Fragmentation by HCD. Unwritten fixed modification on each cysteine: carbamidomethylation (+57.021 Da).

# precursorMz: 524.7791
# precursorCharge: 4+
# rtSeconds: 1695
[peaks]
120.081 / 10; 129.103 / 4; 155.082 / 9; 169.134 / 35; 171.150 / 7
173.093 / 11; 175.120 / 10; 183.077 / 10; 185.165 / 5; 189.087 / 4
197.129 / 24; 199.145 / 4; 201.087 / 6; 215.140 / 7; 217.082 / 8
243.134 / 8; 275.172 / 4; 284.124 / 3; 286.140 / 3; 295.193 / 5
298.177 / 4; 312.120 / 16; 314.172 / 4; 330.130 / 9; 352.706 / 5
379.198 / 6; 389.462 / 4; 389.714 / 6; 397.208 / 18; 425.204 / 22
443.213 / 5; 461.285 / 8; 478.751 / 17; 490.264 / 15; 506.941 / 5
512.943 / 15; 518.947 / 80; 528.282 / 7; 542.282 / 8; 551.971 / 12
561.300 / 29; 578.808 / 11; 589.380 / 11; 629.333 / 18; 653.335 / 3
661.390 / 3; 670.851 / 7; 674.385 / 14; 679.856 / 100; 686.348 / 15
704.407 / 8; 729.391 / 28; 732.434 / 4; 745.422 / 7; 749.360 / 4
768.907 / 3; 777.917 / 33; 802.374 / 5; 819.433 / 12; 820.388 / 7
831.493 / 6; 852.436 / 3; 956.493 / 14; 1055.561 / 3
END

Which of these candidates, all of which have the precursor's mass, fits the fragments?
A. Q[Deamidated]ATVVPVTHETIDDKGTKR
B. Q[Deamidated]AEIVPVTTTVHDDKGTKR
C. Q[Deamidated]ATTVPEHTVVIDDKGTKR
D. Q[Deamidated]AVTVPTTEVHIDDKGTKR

B

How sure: 0.99
Peaks accounted for: 173.093 [a2], 175.120 [y1], 183.077 [b2-H2O], 197.129 [y5+++], 201.087 [b2], 215.140 [EI-CO internal], 243.134 [EI internal], 295.193 [y5++], 298.177 [PVT internal], 312.120 [b3-H2O], 314.172 [AEI internal], 330.130 [b3], 352.706 [y6++], 425.204 [b4-H2O], 443.213 [b4], 461.285 [y4], 478.751 [y8++], 518.947 [y14+++], 528.282 [y9++], 542.282 [b5], 551.971 [y15+++], 578.808 [y10++], 589.380 [y5], 629.333 [y11++], 670.851 [y12-H2O++], 679.856 [y12++], 704.407 [y6], 729.391 [y13++], 768.907 [y14-H2O++], 777.917 [y14++], 819.433 [y7], 956.493 [y8], 1055.561 [y9]